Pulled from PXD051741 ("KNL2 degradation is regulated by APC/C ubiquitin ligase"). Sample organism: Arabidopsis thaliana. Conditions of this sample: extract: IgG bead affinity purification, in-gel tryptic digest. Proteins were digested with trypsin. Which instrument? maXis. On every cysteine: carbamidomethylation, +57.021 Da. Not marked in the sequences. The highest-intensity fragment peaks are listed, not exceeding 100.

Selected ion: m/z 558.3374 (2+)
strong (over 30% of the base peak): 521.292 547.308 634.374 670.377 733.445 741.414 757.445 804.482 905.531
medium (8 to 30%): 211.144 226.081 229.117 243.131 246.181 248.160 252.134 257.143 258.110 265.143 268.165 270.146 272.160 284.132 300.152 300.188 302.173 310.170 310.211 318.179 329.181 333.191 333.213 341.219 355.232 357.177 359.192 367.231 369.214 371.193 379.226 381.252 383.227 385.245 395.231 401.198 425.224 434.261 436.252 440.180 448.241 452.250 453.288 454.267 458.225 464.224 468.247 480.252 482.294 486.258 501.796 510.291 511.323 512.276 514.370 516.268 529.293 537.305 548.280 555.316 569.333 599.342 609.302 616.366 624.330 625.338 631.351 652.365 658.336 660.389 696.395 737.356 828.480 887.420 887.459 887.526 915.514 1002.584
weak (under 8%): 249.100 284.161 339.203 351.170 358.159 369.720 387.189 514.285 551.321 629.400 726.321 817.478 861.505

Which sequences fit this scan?
  LPTAVLSTSVK | 0.99

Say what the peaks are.
246.181 is y2; 333.213 is y3; 434.261 is y4; 521.292 is y5; 634.374 is y6; 733.445 is y7; 804.482 is y8; 905.531 is y9; 1002.584 is y10; 501.796 is y10^2; 211.144 is b2; 383.227 is b4; 482.294 is b5; 616.366 is y6-H2O; 887.526 is y9-H2O; 355.232 is a4; 252.134 is PTA-H2O internal; 270.146 is PTA internal; 272.160 is TAV internal; 284.161 is LST-H2O internal; 302.173 is LST internal; 369.214 is PTAV internal; 385.245 is TAVL internal; 569.333 is PTAVLS internal

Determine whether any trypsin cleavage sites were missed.
It has none.

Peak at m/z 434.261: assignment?
mz=434.261; ion=y4; description=the last 4 residues (TSVK), charge 1+

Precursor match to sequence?
Calc. m/z 558.3372, error +0.4 ppm.

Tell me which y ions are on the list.
y2, y3, y4, y5, y6, y7, y8, y9 and y10.